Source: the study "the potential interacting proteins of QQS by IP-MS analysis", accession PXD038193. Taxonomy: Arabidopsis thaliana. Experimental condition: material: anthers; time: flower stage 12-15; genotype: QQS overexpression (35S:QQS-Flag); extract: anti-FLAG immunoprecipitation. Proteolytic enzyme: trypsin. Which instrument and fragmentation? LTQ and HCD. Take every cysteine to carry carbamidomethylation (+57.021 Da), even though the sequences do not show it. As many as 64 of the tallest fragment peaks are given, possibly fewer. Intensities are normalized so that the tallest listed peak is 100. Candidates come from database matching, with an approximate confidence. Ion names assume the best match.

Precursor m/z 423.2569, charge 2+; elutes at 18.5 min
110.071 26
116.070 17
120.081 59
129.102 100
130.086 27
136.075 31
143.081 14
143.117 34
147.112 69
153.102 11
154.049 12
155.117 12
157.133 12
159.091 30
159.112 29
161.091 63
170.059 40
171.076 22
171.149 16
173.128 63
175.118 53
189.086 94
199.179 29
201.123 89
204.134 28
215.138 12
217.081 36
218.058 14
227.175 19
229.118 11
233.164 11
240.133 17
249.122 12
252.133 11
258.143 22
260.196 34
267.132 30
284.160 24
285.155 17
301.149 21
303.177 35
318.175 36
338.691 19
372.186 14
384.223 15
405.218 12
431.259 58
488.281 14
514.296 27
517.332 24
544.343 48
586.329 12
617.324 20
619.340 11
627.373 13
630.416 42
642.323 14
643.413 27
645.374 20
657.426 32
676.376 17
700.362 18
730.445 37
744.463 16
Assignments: y1 +K (147.112), y2 +G (204.134), y3 +N (318.175), y4 +L (431.259), y5 +I (544.343), y6 +L (657.426), y7 +S (744.463), b2 +TS (189.086), y1-H2O (129.102), y1-NH3 (130.086), y3-NH3 (301.149), b2-H2O (171.076), b3-H2O (284.160), a2 (161.091), internal LNG (285.155)
Candidate: TSLILNGK, very high, 98%
Mods: none; Formula: C37H68N10O12; Theoretical neutral mass: 844.5018 Da; Matched intensity: 35%; Backbone bonds with an ion: 7 of 7; Measured neutral mass: 844.499 Da; Specificity: one end was not made by the enzyme; Order not fixed by the main ion series: none